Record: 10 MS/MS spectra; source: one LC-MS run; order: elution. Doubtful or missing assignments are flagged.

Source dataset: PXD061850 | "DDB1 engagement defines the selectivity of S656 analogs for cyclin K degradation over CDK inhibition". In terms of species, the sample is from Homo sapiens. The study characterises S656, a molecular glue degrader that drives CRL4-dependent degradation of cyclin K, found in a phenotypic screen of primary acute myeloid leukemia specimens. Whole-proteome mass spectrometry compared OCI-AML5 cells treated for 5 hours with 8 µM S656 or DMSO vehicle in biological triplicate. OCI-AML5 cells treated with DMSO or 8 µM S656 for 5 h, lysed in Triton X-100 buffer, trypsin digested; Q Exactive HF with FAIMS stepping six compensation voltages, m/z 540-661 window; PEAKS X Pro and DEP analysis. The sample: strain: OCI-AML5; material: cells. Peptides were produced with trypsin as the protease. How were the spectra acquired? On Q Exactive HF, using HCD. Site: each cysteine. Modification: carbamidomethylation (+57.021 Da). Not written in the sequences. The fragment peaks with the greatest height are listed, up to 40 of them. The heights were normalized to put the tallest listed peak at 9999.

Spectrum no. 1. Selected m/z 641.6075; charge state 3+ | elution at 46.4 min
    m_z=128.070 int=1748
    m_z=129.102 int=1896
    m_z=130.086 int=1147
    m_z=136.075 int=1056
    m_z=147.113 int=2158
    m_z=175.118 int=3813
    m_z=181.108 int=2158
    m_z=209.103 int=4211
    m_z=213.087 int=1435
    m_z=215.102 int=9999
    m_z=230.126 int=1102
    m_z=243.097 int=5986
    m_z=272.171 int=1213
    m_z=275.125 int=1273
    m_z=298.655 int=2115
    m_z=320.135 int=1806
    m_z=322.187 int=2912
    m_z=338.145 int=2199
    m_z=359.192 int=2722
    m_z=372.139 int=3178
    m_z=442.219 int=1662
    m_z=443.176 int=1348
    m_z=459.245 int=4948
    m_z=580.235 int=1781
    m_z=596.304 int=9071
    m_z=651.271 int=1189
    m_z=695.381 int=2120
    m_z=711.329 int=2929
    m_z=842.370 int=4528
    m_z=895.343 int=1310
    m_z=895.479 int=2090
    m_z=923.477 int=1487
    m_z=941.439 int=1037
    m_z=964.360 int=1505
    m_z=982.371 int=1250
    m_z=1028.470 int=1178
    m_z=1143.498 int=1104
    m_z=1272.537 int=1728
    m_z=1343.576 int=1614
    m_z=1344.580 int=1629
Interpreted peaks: {"175.12": "y1", "322.19": "y2", "459.25": "y3", "230.13": "y3++", "596.30": "y4", "298.66": "y4++", "711.33": "y5", "842.37": "y6", "941.44": "y7", "1028.47": "y8", "1143.50": "y9", "1272.54": "y10", "1343.58": "y11", "243.10": "b2", "372.14": "b3", "443.18": "b4", "580.24": "b5", "651.27": "b6", "895.34": "b8", "982.37": "b9", "442.22": "y3-NH3", "964.36": "b9-H2O", "215.10": "a2", "181.11": "AH-CO internal", "209.10": "AH internal", "275.13": "HH internal", "320.14": "EAH-H2O internal", "338.15": "EAH internal", "1344.58": "y11 isotope"}
Interpretation: [Delta:H(2)C(2)]-SEEAHAEDSVMDHHFR 90%

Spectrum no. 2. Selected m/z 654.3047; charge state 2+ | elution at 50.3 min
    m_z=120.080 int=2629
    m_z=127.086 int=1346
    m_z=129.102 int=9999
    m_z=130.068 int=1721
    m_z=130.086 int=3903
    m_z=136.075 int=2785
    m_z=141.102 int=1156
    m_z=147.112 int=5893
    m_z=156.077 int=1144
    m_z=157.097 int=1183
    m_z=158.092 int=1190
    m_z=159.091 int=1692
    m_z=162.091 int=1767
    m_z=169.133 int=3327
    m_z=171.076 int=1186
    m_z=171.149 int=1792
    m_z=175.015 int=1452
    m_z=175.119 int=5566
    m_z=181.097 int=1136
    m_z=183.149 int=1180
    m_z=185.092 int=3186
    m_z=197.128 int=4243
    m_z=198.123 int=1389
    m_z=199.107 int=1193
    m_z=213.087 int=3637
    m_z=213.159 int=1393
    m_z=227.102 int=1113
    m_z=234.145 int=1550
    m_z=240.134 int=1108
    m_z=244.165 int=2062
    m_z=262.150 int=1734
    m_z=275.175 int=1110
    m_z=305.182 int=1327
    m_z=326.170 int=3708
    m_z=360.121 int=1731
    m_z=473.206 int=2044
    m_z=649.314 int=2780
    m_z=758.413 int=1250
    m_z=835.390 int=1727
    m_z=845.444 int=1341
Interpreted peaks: {"147.11": "y1", "305.18": "y3", "649.31": "y6", "835.39": "y7", "197.13": "b2", "326.17": "b3", "473.21": "b4", "129.10": "y1-H2O", "130.09": "y1-NH3", "169.13": "a2", "159.09": "immonium W"}
Interpretation: [Delta:H(2)C(2)]-LGEM[Oxidation]WSEQSAK 90%

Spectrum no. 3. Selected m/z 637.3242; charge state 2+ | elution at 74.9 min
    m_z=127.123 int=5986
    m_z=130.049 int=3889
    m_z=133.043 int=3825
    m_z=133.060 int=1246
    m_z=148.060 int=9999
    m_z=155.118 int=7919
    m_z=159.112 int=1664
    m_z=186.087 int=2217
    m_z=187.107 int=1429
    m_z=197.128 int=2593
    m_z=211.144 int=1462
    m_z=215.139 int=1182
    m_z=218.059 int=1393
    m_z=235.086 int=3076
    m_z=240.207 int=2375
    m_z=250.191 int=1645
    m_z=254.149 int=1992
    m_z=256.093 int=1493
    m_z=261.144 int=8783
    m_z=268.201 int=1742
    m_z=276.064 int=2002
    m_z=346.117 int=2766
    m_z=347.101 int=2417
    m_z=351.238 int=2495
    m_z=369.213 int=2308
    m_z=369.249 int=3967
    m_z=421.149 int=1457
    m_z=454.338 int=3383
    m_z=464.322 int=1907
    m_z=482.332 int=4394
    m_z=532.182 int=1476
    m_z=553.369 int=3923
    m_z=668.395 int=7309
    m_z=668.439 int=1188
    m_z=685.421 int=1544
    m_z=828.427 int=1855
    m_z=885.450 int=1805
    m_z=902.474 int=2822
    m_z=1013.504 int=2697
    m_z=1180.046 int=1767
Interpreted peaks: {"148.06": "y1", "261.14": "y2", "155.12": "b1", "268.20": "b2", "369.25": "b3", "482.33": "b4", "553.37": "b5", "668.40": "b6", "828.43": "b7", "885.45": "b8", "1013.50": "b9", "130.05": "y1-H2O", "250.19": "b2-H2O", "351.24": "b3-H2O", "464.32": "b4-H2O", "127.12": "a1", "240.21": "a2", "454.34": "a4", "186.09": "GQ internal", "197.13": "IT-H2O internal", "215.14": "IT internal", "218.06": "CG internal", "276.06": "DC internal", "346.12": "CGQ internal", "347.10": "ADC internal", "133.04": "immonium C(cam)"}
Interpretation: [Delta:H(2)C(2)]-KITIADCGQLE 90%

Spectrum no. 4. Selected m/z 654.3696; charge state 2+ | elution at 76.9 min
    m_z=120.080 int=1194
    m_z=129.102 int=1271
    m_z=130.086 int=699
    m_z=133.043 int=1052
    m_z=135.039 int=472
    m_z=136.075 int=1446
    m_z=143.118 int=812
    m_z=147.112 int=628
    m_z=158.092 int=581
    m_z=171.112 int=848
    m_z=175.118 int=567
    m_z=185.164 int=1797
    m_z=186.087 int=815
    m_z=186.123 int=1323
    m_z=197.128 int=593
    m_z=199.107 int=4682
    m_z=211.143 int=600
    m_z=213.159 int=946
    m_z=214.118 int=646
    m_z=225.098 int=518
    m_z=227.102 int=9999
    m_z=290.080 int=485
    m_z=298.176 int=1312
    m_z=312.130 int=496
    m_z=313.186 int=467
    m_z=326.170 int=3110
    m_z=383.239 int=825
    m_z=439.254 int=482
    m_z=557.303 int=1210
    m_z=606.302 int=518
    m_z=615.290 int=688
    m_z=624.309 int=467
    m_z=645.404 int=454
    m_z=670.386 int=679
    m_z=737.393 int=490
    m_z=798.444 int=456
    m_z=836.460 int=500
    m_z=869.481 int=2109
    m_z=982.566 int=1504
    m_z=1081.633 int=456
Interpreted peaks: {"147.11": "y1", "383.24": "y3", "557.30": "y5", "670.39": "y6", "798.44": "y7", "869.48": "y8", "982.57": "y9", "1081.63": "y10", "227.10": "b2", "326.17": "b3", "439.25": "b4", "129.10": "y1-H2O", "130.09": "y1-NH3", "199.11": "a2", "298.18": "a3", "143.12": "AV-CO internal", "171.11": "AV internal", "185.16": "VI-CO internal", "213.16": "VI internal", "225.10": "SH internal", "312.13": "SSH internal", "313.19": "IAQ internal"}
Interpretation: [Delta:H(2)C(2)]-EAVIAQISSHVK 90%

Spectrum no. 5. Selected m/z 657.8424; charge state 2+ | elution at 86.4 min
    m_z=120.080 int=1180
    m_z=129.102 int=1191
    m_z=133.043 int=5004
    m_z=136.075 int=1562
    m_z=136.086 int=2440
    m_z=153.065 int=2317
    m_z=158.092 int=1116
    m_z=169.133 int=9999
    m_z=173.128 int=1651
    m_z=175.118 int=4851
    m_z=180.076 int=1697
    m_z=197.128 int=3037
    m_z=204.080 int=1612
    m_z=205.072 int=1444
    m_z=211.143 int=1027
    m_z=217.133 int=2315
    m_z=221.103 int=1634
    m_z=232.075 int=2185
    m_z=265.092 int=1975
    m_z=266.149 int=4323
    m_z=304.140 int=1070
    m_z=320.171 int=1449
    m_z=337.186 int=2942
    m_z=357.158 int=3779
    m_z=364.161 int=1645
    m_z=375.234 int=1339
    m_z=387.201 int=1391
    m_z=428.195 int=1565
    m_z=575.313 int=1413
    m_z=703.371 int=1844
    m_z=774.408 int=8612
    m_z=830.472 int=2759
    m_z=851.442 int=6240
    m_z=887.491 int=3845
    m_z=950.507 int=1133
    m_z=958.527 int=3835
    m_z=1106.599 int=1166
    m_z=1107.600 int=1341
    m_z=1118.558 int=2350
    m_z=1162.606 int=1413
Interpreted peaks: {"175.12": "y1", "375.23": "y3", "575.31": "y5", "703.37": "y6", "774.41": "y7", "887.49": "y8", "958.53": "y9", "1118.56": "y10", "197.13": "b2", "357.16": "b3", "428.20": "b4", "158.09": "y1-NH3", "169.13": "a2", "204.08": "CA-CO internal", "232.08": "CA internal", "133.04": "immonium C(cam)"}
Interpretation: [Delta:H(2)C(2)]-GLCAIAQAESLR 85%; else anything else 15%

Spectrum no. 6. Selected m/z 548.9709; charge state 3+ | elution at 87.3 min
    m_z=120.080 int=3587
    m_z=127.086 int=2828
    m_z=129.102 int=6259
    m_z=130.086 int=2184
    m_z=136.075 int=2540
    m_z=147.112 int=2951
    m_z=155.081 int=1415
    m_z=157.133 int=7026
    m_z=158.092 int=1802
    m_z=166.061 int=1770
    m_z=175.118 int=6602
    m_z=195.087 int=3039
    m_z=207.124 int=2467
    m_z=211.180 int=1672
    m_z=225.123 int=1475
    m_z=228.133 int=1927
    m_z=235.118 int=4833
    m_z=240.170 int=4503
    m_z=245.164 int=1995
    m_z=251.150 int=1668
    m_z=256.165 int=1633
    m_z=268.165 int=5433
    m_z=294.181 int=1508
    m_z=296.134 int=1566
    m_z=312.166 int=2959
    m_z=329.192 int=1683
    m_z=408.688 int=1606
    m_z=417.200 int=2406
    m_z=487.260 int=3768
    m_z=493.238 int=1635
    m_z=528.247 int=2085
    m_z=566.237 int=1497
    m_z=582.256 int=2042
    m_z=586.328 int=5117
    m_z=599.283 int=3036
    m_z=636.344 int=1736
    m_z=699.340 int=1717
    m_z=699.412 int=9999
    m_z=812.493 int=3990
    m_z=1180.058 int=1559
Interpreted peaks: {"175.12": "y1", "329.19": "y3", "487.26": "y5", "586.33": "y6", "699.41": "y7", "812.49": "y8", "268.17": "b2", "528.25": "b4", "599.28": "b5", "417.20": "b7++", "158.09": "y1-NH3", "312.17": "y3-NH3", "582.26": "b5-NH3", "408.69": "b7-NH3++", "240.17": "a2", "127.09": "PG-CO internal", "155.08": "PG internal", "207.12": "PH-CO internal", "235.12": "PH internal", "251.15": "HI internal"}
Interpretation: [Delta:H(2)C(2)]-LQMEAPHIIVGTPGR 90%

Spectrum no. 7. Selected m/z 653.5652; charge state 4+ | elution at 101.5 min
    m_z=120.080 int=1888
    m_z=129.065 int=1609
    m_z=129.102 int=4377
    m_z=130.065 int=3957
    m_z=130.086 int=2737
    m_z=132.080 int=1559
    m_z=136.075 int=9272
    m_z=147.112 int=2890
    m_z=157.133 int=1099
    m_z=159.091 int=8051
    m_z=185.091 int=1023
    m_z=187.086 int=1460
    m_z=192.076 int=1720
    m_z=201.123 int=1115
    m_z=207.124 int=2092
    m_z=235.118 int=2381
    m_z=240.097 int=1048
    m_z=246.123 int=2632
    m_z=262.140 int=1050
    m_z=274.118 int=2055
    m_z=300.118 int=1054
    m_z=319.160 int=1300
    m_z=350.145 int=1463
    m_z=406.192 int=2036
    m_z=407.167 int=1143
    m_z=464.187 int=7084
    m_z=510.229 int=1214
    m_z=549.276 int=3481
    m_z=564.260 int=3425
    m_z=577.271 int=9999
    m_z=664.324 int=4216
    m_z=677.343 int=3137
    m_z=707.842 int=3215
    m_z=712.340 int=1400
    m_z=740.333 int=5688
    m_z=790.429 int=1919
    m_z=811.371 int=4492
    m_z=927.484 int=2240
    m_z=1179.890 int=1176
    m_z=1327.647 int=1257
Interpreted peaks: {"147.11": "y1", "262.14": "y2", "319.16": "y3", "406.19": "y4", "564.26": "y6", "677.34": "y7", "790.43": "y8", "927.48": "y9", "1327.65": "y13", "664.32": "y13++", "707.84": "y14++", "235.12": "b2", "350.15": "b3", "407.17": "b4", "464.19": "b5", "577.27": "b6", "740.33": "b7", "811.37": "b8", "712.34": "b20+++", "129.10": "y1-H2O", "130.09": "y1-NH3", "274.12": "y6-NH3++", "549.28": "y11-H2O++", "207.12": "a2", "185.09": "SP internal", "201.12": "IS internal", "300.12": "SPD internal", "136.08": "immonium Y", "159.09": "immonium W"}
Interpretation: [Delta:H(2)C(2)]-AHDGGIYAISWSPDSTHLLSASGDK 90%

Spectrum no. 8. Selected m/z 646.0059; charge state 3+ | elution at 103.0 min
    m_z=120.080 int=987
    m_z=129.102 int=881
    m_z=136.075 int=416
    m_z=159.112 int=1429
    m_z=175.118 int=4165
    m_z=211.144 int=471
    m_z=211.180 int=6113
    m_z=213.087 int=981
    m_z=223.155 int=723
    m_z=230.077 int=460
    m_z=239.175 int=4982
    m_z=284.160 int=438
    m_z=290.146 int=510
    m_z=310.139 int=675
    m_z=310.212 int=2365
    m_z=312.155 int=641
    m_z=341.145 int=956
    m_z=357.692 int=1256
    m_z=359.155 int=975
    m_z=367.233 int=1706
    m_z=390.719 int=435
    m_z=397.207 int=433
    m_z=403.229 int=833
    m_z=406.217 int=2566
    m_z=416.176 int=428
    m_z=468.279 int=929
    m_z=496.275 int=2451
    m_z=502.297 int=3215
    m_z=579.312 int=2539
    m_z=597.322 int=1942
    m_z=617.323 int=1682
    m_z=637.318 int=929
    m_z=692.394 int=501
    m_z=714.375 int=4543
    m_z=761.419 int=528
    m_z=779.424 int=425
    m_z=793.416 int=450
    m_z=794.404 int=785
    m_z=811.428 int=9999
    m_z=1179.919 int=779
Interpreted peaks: {"175.12": "y1", "290.15": "y2", "403.23": "y3", "502.30": "y4", "617.32": "y5", "714.38": "y6", "357.69": "y6++", "811.43": "y7", "406.22": "y7++", "239.18": "b2", "310.21": "b3", "367.23": "b4", "496.28": "b5", "597.32": "b6", "793.42": "y7-H2O", "794.40": "y7-NH3", "579.31": "b6-H2O", "692.39": "b7-H2O", "779.42": "b8-H2O", "211.18": "a2", "468.28": "a5", "213.09": "DP internal", "230.08": "ND internal", "310.14": "DPP internal", "312.16": "PDV internal", "359.16": "AGET internal", "416.18": "SVND internal", "637.32": "PPDVLD internal"}
Interpretation: [Delta:H(2)C(2)]-VLAGETLSVNDPPDVLDR 90%

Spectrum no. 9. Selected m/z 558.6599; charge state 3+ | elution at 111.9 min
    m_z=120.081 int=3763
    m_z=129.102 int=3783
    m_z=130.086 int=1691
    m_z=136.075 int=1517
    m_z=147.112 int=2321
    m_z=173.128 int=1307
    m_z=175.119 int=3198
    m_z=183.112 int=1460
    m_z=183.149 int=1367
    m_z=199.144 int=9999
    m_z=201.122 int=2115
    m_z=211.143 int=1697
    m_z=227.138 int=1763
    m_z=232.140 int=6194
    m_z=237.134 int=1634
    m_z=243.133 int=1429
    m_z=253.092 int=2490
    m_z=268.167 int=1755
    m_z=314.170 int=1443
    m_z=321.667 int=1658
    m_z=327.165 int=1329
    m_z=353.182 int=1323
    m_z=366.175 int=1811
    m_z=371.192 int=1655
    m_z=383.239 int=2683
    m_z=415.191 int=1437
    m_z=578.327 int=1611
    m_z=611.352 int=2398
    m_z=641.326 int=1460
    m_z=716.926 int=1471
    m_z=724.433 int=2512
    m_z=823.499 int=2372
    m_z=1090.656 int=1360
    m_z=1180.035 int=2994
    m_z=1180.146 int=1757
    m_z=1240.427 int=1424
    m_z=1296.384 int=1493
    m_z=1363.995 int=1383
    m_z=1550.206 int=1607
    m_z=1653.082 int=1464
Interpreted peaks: {"147.11": "y1", "383.24": "y3", "611.35": "y5", "724.43": "y6", "823.50": "y7", "1090.66": "y10", "227.14": "b2", "314.17": "b3", "371.19": "b4", "641.33": "b7", "129.10": "y1-H2O", "130.09": "y1-NH3", "353.18": "b4-H2O", "199.14": "a2", "268.17": "GPL internal", "366.18": "LDH internal"}
Interpretation: [Delta:H(2)C(2)]-TVSGVNGPLVILDHVK 85%; else anything else 15%

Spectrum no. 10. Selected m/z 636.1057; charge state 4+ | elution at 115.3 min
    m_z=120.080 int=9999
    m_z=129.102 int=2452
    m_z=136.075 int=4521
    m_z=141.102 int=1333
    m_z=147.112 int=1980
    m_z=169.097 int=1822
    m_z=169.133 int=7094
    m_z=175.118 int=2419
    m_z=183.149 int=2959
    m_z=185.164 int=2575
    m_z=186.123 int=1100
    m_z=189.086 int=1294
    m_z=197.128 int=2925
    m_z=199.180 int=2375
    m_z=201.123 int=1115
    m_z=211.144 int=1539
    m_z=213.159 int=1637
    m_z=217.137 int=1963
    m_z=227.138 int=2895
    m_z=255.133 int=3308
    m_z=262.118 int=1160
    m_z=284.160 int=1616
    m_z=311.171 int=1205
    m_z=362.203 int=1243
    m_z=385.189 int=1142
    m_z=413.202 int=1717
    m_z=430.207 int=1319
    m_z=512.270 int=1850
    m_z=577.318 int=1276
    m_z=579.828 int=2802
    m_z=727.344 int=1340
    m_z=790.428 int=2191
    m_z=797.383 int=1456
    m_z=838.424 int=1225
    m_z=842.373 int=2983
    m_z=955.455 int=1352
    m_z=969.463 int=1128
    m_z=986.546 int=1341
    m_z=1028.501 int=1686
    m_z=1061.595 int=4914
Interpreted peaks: {"147.11": "y1", "577.32": "y5", "790.43": "y7", "986.55": "y9", "255.13": "b2", "413.20": "b4", "512.27": "b5", "129.10": "y1-H2O", "227.14": "a2", "311.17": "PVN internal", "385.19": "PGMV internal", "120.08": "immonium F"}
Interpretation: [Delta:H(2)C(2)]-VETGVLKPGMVVTFAPVNVTTEVK 40%; else anything else 60%